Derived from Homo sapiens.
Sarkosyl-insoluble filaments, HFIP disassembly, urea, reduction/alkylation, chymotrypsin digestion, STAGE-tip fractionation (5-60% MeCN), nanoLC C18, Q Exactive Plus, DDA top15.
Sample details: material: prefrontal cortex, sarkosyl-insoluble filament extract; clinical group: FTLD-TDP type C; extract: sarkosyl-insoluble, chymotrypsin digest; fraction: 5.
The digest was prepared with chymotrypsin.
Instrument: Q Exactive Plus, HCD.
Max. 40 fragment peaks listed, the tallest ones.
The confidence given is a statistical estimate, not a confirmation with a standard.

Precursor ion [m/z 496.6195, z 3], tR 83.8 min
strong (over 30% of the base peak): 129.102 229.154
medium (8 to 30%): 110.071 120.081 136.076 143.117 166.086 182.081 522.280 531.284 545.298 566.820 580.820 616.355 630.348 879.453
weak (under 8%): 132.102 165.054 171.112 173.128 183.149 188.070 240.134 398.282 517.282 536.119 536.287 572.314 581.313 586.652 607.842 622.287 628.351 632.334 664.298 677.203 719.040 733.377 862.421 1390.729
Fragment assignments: imm(F) (120.081) | y(1) (132.102) | internal-LG-CO (143.117) | internal-LG (171.112) | y(2) (229.154) | b(2)-H2O (240.134) | b(10)-H2O^2 (522.280) | b(10)^2 (531.284) | b(11)-NH3^2 (572.314) | b(11)^2 (580.820) | b(12)^2 (630.348) | b(6) (632.334) | b(7) (733.377) | b(8) (862.421)
Suggested sequence: KELGGFTEKAVVPL
ID confidence: high
Other contenders: none close
Modified residues: none
Formula: C69H114N16O20
Calculated mass: 1486.8395 Da
Precursor mass error: -1.9 ppm
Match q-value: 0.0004
Source protein: Translocator protein (TSPO, P30536)
Location: 69-82
Organism: Homo sapiens
Observed mass: 1486.837 Da